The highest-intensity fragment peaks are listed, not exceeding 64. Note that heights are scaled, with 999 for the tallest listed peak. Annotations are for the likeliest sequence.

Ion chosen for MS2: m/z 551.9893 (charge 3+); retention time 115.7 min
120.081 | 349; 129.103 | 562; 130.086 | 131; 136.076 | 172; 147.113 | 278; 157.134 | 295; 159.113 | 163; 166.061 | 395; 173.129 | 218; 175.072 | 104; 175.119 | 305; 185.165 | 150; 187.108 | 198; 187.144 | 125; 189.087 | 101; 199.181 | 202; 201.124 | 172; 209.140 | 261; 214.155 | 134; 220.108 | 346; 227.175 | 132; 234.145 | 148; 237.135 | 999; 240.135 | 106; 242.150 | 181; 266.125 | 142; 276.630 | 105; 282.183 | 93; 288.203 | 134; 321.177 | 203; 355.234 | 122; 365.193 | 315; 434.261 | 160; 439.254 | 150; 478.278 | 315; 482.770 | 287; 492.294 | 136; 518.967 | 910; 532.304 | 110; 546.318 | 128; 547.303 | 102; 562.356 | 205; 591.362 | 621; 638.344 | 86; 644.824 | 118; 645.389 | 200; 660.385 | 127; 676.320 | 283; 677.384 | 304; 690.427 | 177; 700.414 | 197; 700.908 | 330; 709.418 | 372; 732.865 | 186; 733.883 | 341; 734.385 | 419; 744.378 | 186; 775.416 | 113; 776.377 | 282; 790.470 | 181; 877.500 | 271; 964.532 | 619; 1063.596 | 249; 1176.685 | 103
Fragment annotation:
* 129.103 = y1-H2O
* 130.086 = y1-NH3
* 147.113 = y1
* 159.113 = int. VS-CO
* 173.129 = int. SL-CO
* 175.072 = int. SS
* 187.108 = int. VS
* 199.181 = int. LL-CO
* 201.124 = int. SL
* 209.140 = a2
* 214.155 = int. QL-CO
* 227.175 = int. LL
* 234.145 = y2
* 237.135 = b2
* 242.150 = int. QL
* 266.125 = int. HQ
* 321.177 = y3
* 355.234 = int. QLL
* 365.193 = b3
* 434.261 = y4
* 439.254 = y8++
* 478.278 = b4
* 482.770 = y9++
* 492.294 = int. HQLL
* 518.967 = y14+++
* 532.304 = y10++
* 546.318 = parent-NH3+++
* 562.356 = y5
* 591.362 = b5
* 645.389 = y12++
* 677.384 = y6
* 690.427 = b6
* 700.414 = y13-H2O++
* 700.908 = y13-NH3++
* 709.418 = y13++
* 790.470 = y7
* 877.500 = y8
* 964.532 = y9
* 1063.596 = y10
* 1176.685 = y11
Plausible peptides:
#1 VHQLLVSSLDKLSSK [99%]
Modified residues: none
Intensity explained: 68%
Backbone bonds with an ion: 14 of 14
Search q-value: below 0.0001
Protein: HEAT repeat-containing protein 5A (Heatr5, A0A0B4KGF6)
Position in protein: 1472-1486
Species: Drosophila melanogaster
Order not shown by the fragments: none

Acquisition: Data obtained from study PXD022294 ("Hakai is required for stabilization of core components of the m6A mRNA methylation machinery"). Source species: Drosophila melanogaster. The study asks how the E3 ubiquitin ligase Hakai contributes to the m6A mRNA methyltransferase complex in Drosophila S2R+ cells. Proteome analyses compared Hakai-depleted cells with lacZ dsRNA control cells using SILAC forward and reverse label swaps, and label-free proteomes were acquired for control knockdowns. Proteins were cut into peptides with trypsin. Fragmentation was carried out by HCD, with Q Exactive Plus as the instrument.